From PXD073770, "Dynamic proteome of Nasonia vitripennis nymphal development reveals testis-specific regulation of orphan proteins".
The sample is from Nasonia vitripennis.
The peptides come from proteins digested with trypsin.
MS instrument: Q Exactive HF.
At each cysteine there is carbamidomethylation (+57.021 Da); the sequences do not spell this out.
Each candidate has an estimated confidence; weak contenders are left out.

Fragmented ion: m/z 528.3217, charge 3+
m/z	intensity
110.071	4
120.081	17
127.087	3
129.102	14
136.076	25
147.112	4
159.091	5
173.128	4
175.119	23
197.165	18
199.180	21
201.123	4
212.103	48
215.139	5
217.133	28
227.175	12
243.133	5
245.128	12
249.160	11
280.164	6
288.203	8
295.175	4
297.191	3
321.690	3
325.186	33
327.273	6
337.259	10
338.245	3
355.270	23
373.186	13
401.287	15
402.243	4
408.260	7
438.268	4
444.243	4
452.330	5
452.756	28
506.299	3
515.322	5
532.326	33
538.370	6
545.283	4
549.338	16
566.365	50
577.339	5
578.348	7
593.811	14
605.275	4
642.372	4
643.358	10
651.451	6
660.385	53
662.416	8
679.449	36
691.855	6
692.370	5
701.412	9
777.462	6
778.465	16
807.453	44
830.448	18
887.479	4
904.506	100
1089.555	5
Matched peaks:
175.119: y1 +R
288.203: y2 +L
401.287: y3 +L
532.326: y4 +M
660.385: y5 +Q
807.453: y6 +F
904.506: y7 +P
452.756: y7++
355.270: b3 +KII
566.365: b5 +PN
679.449: b6 +I
643.358: y5-NH3
887.479: y7-NH3
444.243: y7-NH3++
337.259: b3-H2O
338.245: b3-NH3
549.338: b5-NH3
662.416: b6-NH3
327.273: a3
538.370: a5
651.451: a6
199.180: internal-II-CO
212.103: internal-PN
217.133: internal-PF-CO
227.175: internal-II
245.128: internal-PF
325.186: internal-IPN
373.186: internal-PFQ
438.268: internal-IIPN
120.081: F immonium
Likeliest peptide: KIIPNIPFQMLLR, confident
PTMs: none | Error: +0.2 ppm | Matched intensity: 73% | Backbone bonds with an ion: 9 of 12 | Protein: Pyruvate carboxylase (100115516, A0A7M7TEM9) | Position in protein: 650-662 | Organism: Nasonia vitripennis